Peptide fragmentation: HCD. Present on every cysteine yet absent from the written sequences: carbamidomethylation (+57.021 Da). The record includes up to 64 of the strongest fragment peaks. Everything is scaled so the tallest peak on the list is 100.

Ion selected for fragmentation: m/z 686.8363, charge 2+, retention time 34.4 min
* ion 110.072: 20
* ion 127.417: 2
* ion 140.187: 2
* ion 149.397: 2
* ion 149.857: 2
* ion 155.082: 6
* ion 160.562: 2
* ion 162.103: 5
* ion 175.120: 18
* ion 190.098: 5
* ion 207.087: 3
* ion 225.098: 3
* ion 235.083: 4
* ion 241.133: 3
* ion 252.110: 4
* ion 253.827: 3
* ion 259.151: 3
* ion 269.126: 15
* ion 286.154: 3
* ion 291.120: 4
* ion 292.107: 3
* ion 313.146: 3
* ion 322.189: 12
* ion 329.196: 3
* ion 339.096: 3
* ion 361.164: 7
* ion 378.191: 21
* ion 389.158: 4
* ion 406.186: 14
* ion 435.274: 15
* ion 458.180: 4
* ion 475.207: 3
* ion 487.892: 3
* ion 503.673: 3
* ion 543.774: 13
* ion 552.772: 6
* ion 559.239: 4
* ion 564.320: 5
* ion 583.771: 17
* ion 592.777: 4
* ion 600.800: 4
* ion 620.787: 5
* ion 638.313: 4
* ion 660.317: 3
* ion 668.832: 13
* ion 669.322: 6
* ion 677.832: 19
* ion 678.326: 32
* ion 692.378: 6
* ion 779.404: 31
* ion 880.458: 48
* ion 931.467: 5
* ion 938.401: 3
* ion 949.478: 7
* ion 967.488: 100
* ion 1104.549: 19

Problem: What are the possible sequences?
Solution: PGNHSTSQEIFR
Conf.: 0.99

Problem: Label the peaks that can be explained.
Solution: 110.072 -> Imm-H, 155.082 -> b2+, 175.120 -> y1+, 207.087 -> internal HS-H2O, 225.098 -> internal HS, 241.133 -> a3+, 252.110 -> internal NH, 269.126 -> b3+, 322.189 -> y2+, 378.191 -> a4+, 389.158 -> b4-NH3+, 406.186 -> b4+, 435.274 -> y3+, 475.207 -> b5-H2O+, 543.774 -> y9-H2O++, 564.320 -> y4+, 600.800 -> y10-H2O++, 638.313 -> y11++, 677.832 -> precursor-H2O++, 678.326 -> precursor-NH3++, 692.378 -> y5+, 779.404 -> y6+, 880.458 -> y7+, 938.401 -> b9+, 949.478 -> y8-H2O+, 967.488 -> y8+, 1104.549 -> y9+